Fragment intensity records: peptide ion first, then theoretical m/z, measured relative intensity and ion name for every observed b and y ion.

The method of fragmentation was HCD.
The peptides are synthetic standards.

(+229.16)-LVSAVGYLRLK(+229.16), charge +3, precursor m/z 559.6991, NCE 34
245.184		10 (y2^2+)
323.234		50 (y3^2+)
343.254		500 (b1)
376.276		639 (y1)
379.776		60 (y4^2+)
442.323		250 (b2)
461.308		40 (y5^2+)
489.360		739 (y2)
489.819		80 (y6^2+)
529.355		220 (b3)
539.353		60 (y7^2+)
574.871		120 (y8^2+)
594.869		370 (b9^2+)
600.392		609 (b4)
618.387		559 (y9^2+)
645.461		30 (y3)
651.411		80 (b10^2+)
667.922		999 (y10^2+)
699.460		300 (b5)
756.482		839 (b6)
758.545		40 (y4)
919.545		300 (b7)
978.630		200 (y6)
1032.629		60 (b8)
1077.698		100 (y7)
1148.735		50 (y8)
1235.767		160 (y9)
1334.836		50 (y10)

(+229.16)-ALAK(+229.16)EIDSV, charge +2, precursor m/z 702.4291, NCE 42
118.086		40 (y1)
205.118		50 (y2)
301.207		999 (b1)
414.291		739 (b2)
421.797		230 (b4^2+)
485.328		549 (b3)
486.318		909 (b5^2+)
542.860		170 (b6^2+)
600.374		989 (b7^2+)
643.890		90 (b8^2+)
919.530		110 (y6)
971.629		50 (b5)
990.567		100 (y7)
1103.651		110 (y8)

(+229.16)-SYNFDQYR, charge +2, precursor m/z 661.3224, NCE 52
175.119		999 (y1)
317.202		809 (b1)
338.182		160 (y2)
466.241		440 (y3)
480.266		519 (b2)
581.268		30 (y4)
594.308		619 (b3)
741.377		50 (b4)
856.404		120 (b5)
1005.442		10 (y7)

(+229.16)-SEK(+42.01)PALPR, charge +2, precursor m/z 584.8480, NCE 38
175.119		330 (y1)
272.172		420 (y2)
317.202		140 (b1)
357.205		250 (b4^2+)
385.256		60 (y3)
392.724		160 (b5^2+)
446.245		330 (b2)
553.346		509 (y5)
616.350		999 (b3)
723.451		509 (y6)
784.440		859 (b5)
852.494		210 (y7)
897.524		719 (b6)

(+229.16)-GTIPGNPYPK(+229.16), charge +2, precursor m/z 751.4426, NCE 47
287.192		240 (b1)
376.276		170 (y1)
388.239		839 (b2)
473.328		999 (y2)
501.323		330 (b3)
636.392		30 (y3)
655.398		60 (b5)
733.445		50 (y4)
769.441		100 (b6)
1001.562		10 (y7)

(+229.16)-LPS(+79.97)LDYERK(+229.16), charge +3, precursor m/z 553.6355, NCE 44
266.692		200 (y2^2+)
331.213		50 (y3^2+)
343.254		999 (b1)
376.276		500 (y1)
412.745		709 (y4^2+)
440.307		20 (b2)
470.258		30 (y5^2+)
526.801		40 (y6^2+)
532.377		30 (y2)
824.483		40 (y4)
939.510		20 (y5)

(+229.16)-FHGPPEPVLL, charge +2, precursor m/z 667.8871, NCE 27
245.186		90 (y2)
377.239		10 (b1)
441.307		160 (y4)
447.737		270 (b6^2+)
496.264		350 (b7^2+)
514.298		70 (b2)
545.798		999 (b8^2+)
571.319		70 (b3)
602.340		450 (b9^2+)
667.403		40 (y6)
764.455		20 (y7)
894.467		130 (b6)
1090.588		30 (b8)

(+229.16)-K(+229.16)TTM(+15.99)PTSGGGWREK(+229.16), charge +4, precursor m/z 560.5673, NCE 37
294.218		140 (b1^2+)
331.213		20 (y3^2+)
344.742		140 (b2^2+)
376.276		280 (y1)
395.265		420 (b3^2+)
435.237		60 (y10^3+)
452.764		30 (y5^2+)
468.783		270 (b4^2+)
481.274		20 (y6^2+)
505.318		380 (y2)
509.785		150 (y7^2+)
553.301		330 (y8^2+)
567.833		60 (b6^2+)
578.984		30 (b12^3+)
587.428		30 (b1)
603.825		170 (y9^2+)
611.349		50 (b7^2+)
621.998		20 (b13^3+)
639.860		20 (b8^2+)
652.351		999 (y10^2+)
668.371		180 (b9^2+)
696.881		150 (b10^2+)
725.869		50 (y11^2+)
789.523		50 (b3)
826.917		30 (y13^2+)
932.493		190 (b13^2+)
1105.595		20 (y8)
1303.696		20 (y10)

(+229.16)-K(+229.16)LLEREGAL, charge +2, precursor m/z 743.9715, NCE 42
132.102		290 (y1)
203.139		150 (y2)
471.823		619 (b4^2+)
545.304		999 (y5)
549.874		370 (b5^2+)
587.428		809 (b1)
614.395		180 (b6^2+)
642.906		180 (b7^2+)
674.347		220 (y6)
678.424		120 (b8^2+)
700.512		300 (b2)
787.431		250 (y7)
813.596		170 (b3)
900.515		310 (y8)
942.639		270 (b4)
1284.804		40 (b7)

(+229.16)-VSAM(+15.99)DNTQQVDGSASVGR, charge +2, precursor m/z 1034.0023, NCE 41
175.119		100 (y1)
232.140		50 (y2)
329.239		290 (b1)
331.209		40 (y3)
416.271		240 (b2)
418.241		40 (y4)
487.308		180 (b3)
489.278		70 (y5)
576.310		40 (y6)
633.331		999 (y7)
634.343		120 (b4)
748.358		90 (y8)
749.370		40 (b5)
847.427		60 (y9)
863.413		10 (b6)
964.461		20 (b7)
975.485		40 (y10)
1092.519		10 (b8)
1103.544		70 (y11)
1204.592		60 (y12)
1318.635		170 (y13)
1319.646		40 (b10)
1433.661		50 (y14)

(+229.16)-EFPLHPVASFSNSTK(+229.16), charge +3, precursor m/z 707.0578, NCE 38
359.213		230 (b1)
376.276		230 (y1)
427.242		480 (b5^2+)
475.768		100 (b6^2+)
477.323		200 (y2)
506.281		519 (b2)
525.303		120 (b7^2+)
560.821		80 (b8^2+)
564.355		210 (y3)
603.334		250 (b3)
604.337		100 (b9^2+)
633.848		30 (y10^2+)
678.398		180 (y4)
716.418		999 (b4)
721.388		10 (b11^2+)
765.430		290 (y5)
853.477		290 (b5)
912.499		120 (y6)
999.531		180 (y7)
1070.568		210 (y8)
1169.636		40 (y9)
1266.689		90 (y10)